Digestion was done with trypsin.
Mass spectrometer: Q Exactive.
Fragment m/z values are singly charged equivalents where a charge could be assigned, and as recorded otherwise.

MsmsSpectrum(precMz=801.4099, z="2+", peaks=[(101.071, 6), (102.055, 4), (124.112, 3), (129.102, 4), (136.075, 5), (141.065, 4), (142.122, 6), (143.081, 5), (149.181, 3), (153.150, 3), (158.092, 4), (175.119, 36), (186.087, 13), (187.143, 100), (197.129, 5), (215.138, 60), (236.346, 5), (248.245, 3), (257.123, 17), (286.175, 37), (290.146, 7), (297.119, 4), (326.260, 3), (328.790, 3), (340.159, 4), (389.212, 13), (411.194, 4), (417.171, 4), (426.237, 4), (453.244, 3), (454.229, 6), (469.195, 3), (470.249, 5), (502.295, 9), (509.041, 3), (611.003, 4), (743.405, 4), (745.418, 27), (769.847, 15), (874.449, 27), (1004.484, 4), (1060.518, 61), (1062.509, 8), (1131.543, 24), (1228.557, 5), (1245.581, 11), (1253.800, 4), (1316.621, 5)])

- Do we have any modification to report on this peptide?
  No, none.

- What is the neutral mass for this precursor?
  Result 1600.805 Da; calc: (m/z − 1.00728) × 2.

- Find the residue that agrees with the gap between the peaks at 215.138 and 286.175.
  Gap 71.037: alanine (A), residue mass 71.037.

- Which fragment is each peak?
  * 175.119 = y1 +R
* 290.146 = y2 +D
* 389.212 = y3 +V
* 502.295 = y4 +I
* 745.418 = y7 +GSV
* 874.449 = y8 +E
* 1060.518 = y10 +GE
* 1131.543 = y11 +A
* 1245.581 = y12 +N
* 1316.621 = y13 +A
* 215.138 = b2 +TI
* 286.175 = b3 +A
* 158.092 = y1-NH3
* 1228.557 = y12-NH3
* 197.129 = b2-H2O
* 453.244 = b5-H2O
* 454.229 = b5-NH3
* 187.143 = a2
* 143.081 = internal AA
* 186.087 = internal AN
* 257.123 = internal AAN
* 102.055 = imm. E

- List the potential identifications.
  1. TIAANAGEEGSVIVDR (0.99)

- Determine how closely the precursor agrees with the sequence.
  Calculated m/z: 801.4101; error: -0.3 ppm.

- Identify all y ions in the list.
  y1, y2, y3, y4, y7, y8, y10, y11, y12 and y13.